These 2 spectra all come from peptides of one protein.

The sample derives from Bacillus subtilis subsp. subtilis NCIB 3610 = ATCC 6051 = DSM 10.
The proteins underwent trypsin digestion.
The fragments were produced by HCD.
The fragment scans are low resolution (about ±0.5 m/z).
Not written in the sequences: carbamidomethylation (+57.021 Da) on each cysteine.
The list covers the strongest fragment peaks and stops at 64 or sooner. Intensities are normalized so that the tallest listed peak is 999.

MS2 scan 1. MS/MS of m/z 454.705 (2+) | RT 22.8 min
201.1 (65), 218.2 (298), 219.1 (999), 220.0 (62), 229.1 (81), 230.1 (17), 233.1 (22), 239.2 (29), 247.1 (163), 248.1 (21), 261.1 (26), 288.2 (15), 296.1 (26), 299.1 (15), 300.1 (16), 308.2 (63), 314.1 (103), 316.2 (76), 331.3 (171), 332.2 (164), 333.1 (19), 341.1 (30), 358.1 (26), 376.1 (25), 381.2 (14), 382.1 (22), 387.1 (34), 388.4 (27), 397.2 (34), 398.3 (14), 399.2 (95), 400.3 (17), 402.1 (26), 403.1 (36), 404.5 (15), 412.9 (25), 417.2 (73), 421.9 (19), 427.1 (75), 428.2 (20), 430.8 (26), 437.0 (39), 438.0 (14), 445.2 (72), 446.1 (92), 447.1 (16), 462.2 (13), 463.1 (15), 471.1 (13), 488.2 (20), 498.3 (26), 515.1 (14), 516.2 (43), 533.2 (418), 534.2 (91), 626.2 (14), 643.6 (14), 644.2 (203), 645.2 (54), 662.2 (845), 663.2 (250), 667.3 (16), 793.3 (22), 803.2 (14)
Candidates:
1. DMESDIAK: 99%
Ions assigned: y2-NH3 (201.1), y2 (218.2), a2 (219.1), b2-H2O (229.1), b2 (247.1), y3-NH3 (314.1), y3 (331.3), b3-H2O (358.1), b3 (376.1), y7^2+ (397.2), b4-H2O (445.2), y5-NH3 (516.2), y5 (533.2), y5 iso1 (534.2), y6-H2O (644.2), y6 (662.2), y6 iso1 (663.2), y7 (793.3)

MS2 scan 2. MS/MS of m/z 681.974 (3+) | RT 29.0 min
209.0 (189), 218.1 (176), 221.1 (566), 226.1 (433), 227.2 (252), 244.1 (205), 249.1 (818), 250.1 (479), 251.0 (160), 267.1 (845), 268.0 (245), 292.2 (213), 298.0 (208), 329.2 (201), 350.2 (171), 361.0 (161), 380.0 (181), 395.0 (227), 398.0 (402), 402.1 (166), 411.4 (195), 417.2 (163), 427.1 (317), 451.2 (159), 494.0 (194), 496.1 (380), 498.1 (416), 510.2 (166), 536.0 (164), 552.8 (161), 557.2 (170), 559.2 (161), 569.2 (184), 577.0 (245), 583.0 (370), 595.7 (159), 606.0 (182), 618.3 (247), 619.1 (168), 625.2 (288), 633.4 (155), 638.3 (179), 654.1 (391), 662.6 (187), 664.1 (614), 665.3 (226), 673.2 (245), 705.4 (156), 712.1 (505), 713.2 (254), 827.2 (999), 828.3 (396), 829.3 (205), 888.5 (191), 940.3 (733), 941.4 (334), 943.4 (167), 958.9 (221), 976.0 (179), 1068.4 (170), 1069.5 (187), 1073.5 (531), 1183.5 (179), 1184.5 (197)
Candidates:
1. EHMNTTFDKIDSESAYR: 99%
Ions assigned: b2 (267.1), b3-H2O (380.0), b3 (398.0), b4-H2O (494.0), y4 (496.1), b9^2+ (552.8), y5 (625.2), y6 (712.1), y6 iso1 (713.2), y7 (827.2), y7 iso1 (828.3), y8 (940.3), y8 iso1 (941.4), y9 (1068.4), y10 (1183.5)

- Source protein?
  Protein LiaH (liaH, O32201).

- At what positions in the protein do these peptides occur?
  DMESDIAK (34-41), EHMNTTFDKIDSESAYR (149-165).

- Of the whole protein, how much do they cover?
  A total of 25 of 225 residues (11%).